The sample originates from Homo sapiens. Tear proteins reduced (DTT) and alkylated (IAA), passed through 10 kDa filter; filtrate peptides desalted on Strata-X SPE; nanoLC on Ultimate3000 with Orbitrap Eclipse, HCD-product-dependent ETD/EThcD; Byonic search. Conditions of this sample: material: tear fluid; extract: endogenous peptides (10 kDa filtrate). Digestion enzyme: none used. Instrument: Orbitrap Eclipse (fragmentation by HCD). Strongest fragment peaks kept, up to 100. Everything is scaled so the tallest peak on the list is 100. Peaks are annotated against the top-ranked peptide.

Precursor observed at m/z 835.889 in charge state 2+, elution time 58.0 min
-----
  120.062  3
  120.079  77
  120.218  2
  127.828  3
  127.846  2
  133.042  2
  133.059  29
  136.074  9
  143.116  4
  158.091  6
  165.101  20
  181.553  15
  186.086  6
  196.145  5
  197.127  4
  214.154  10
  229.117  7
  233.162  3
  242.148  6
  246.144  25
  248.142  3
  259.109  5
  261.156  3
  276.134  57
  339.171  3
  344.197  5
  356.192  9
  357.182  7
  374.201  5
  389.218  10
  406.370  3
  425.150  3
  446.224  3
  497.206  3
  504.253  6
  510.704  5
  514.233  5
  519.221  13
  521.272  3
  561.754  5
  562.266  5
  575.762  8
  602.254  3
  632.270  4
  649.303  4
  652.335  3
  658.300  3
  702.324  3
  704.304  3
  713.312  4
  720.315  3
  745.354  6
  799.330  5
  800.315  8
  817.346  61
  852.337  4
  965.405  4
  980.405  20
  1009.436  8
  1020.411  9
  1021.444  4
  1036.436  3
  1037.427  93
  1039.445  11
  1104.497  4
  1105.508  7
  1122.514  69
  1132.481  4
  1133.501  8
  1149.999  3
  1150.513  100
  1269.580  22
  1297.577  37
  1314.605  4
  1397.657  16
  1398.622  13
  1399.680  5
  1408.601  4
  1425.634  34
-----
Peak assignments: 133.06 [y1], 246.14 [y2], 374.20 [y3], 521.27 [y4], 186.09 [b2], 514.23 [b5], 702.32 [b7], 817.35 [b8], 980.41 [b9], 1037.43 [b10], 519.22 [b10++], 1150.51 [b11], 575.76 [b11++], 1297.58 [b12], 649.30 [b12++], 1425.63 [b13], 713.31 [b13++], 229.12 [y2-NH3], 356.19 [y3-H2O], 357.18 [y3-NH3], 504.25 [y4-NH3], 497.21 [b5-NH3], 799.33 [b8-H2O], 800.32 [b8-NH3], 1020.41 [b10-NH3], 510.70 [b10-NH3++], 1132.48 [b11-H2O], 1133.50 [b11-NH3], 1408.60 [b13-NH3], 704.30 [b13-H2O++], 158.09 [a2], 1009.44 [a10], 1122.51 [a11], 1269.58 [a12], 214.15 [int(QI-CO)], 242.15 [int(QI)], 276.13 [int(FQ)], 389.22 [int(IFQ)], 120.08 [F immonium], 136.07 [Y immonium]
Candidate: NAGDRSTDYGIFQIN
Assignment confidence: 99%
Molecular formula: C71H107N21O26 | Explained intensity: 80% | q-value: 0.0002 | Taxon: Homo sapiens | Observed mass: 1669.763 Da | Order not fixed by the main ion series: N1-A2, G3-R5, S6-T7